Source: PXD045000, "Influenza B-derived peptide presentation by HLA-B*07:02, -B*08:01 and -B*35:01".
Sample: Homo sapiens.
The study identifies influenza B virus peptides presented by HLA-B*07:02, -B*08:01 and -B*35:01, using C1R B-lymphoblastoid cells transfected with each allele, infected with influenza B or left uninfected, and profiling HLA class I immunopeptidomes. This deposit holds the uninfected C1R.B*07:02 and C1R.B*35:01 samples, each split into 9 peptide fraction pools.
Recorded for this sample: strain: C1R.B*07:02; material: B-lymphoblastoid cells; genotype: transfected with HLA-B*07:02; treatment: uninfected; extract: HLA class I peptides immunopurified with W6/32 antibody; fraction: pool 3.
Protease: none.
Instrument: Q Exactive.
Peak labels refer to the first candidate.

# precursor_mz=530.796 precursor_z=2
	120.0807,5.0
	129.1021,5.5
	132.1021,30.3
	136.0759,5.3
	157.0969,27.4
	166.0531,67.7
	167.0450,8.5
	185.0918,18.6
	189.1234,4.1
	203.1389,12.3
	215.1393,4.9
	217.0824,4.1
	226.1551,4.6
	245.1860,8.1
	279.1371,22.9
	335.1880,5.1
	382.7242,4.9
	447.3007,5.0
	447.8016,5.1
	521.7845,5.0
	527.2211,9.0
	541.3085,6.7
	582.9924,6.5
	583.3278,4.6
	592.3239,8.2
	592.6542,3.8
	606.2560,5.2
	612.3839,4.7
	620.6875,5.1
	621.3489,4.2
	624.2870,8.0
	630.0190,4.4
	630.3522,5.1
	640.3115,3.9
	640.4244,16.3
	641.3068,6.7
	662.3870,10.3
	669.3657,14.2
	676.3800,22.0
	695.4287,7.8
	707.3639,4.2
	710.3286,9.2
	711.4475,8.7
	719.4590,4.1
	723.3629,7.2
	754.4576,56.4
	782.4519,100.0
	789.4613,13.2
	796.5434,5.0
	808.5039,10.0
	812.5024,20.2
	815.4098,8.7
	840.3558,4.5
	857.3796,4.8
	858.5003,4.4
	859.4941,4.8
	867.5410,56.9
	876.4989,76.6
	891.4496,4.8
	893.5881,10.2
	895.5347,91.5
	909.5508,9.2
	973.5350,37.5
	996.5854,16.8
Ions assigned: 166.0531: y1 +M[Oxidation], 279.1371: y2 +I, 676.3800: y5 +RQL, 789.4613: y6 +I, 876.4989: y7 +S, 185.0918: b2 +SP, 541.3085: b5 +SIR, 669.3657: b6 +Q, 335.1880: b6(2+), 782.4519: b7 +L, 895.5347: b8 +I, 215.1393: y2-64, 612.3839: y5-64, 812.5024: y7-64, 909.5508: y8-64, 382.7242: b7-18(2+), 157.0969: a2, 754.4576: a7, 867.5410: a8, 521.7845: precursor-18(2+)
Proposed sequence: SPSIRQLIM[Oxidation] [99%]
Modified residues: oxidation on M9 | Monoisotopic mass: 1059.5747 Da | Bonds covered: 7 of 8 | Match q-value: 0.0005 | From protein: CCR4-NOT transcription complex subunit 1 (CNOT1, A5YKK6) | Location: 531-539 | Taxon: Homo sapiens | Measured neutral mass: 1059.577 Da | Order taken from the database: S1-P2